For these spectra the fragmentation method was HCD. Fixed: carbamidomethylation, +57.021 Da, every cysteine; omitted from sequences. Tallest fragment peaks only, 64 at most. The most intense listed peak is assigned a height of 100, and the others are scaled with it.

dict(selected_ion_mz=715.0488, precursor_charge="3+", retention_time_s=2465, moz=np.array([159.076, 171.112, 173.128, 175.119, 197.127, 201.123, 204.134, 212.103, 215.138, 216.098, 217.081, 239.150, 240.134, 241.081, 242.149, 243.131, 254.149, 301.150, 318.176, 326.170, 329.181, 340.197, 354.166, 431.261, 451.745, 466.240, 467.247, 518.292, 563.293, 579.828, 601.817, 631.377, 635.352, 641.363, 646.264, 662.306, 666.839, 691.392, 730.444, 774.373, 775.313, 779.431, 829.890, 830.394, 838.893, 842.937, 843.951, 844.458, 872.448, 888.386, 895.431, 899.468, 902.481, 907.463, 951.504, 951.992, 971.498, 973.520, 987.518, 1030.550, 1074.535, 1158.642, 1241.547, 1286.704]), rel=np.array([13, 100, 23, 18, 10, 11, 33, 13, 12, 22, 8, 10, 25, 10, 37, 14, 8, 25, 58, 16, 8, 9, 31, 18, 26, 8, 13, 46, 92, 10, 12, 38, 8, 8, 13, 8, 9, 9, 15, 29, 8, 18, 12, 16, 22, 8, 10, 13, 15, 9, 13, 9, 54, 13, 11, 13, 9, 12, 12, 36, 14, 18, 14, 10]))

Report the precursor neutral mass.
Result 2142.125 Da; calc: (m/z − 1.00728) × 3.

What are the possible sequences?
#1 GLASQEGTIQKGNEVLSINGK (confidence 0.99)

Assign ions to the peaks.
| m/z | ion |
|---|---|
| 204.134 | y2 |
| 318.176 | y3 |
| 431.261 | y4 |
| 518.292 | y5 |
| 631.377 | y6 |
| 730.444 | y7 |
| 973.520 | y9 |
| 1030.550 | y10 |
| 1158.642 | y11 |
| 579.828 | y11^2 |
| 1286.704 | y12 |
| 779.431 | y15^2 |
| 843.951 | y16^2 |
| 951.504 | y18^2 |
| 171.112 | b2 |
| 242.149 | b3 |
| 329.181 | b4 |
| 301.150 | y3-NH3 |
| 691.392 | y13-H2O^2 |
| 899.468 | y17-NH3^2 |
| 159.076 | int. AS |
| 173.128 | int. LS-CO |
| 197.127 | int. TI-H2O |
| 201.123 | int. LS |
| 215.138 | int. TI |
| 216.098 | int. SQ |
| 844.458 | y16^2 13C |

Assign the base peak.
m/z 171.112: b2, the first 2 residues (GL), charge 1+.

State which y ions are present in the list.
y2, y3, y4, y5, y6, y7, y9, y10, y11, y12, y15, y16 and y18.